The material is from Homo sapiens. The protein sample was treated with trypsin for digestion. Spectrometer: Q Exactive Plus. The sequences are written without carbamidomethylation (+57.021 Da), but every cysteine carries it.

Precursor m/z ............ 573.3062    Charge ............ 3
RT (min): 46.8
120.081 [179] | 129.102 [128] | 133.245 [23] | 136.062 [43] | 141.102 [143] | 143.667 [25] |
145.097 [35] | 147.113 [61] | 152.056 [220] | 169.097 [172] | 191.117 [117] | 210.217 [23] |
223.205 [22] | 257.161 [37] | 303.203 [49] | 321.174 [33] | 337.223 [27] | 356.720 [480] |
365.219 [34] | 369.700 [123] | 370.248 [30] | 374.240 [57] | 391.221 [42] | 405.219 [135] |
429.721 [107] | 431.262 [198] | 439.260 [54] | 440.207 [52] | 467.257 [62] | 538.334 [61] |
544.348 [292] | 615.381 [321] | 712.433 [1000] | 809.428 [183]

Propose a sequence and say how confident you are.
AFKQS(+79.97)PPAVPALGAGVK
Reliability: 0.99

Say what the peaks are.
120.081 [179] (imm(F)) | 129.102 [128] (y1-H2O) | 133.245 [23] (none) | 136.062 [43] (none) | 141.102 [143] (int. PA-CO) | 143.667 [25] (none) |
145.097 [35] (none) | 147.113 [61] (y1) | 152.056 [220] (none) | 169.097 [172] (int. PA) | 191.117 [117] (a2) | 210.217 [23] (none) |
223.205 [22] (none) | 257.161 [37] (int. KQ) | 303.203 [49] (y3) | 321.174 [33] (b6-H3PO4++) | 337.223 [27] (none) | 356.720 [480] (y8++) |
365.219 [34] (int. PPAV) | 369.700 [123] (b7-H3PO4++) | 370.248 [30] (none) | 374.240 [57] (y4) | 391.221 [42] (none) | 405.219 [135] (b8-H3PO4++) |
429.721 [107] (none) | 431.262 [198] (y5) | 439.260 [54] (none) | 440.207 [52] (none) | 467.257 [62] (none) | 538.334 [61] (none) |
544.348 [292] (y6) | 615.381 [321] (y7) | 712.433 [1000] (y8) | 809.428 [183] (b8-H3PO4)

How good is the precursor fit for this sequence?
Error in ppm: +0.2 (calculated m/z 573.3061).

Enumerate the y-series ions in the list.
y1, y3, y4, y5, y6, y7 and y8.

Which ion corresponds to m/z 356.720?
What appears at m/z 356.720 is y8++, namely the last 8 residues (PALGAGVK), charge 2+.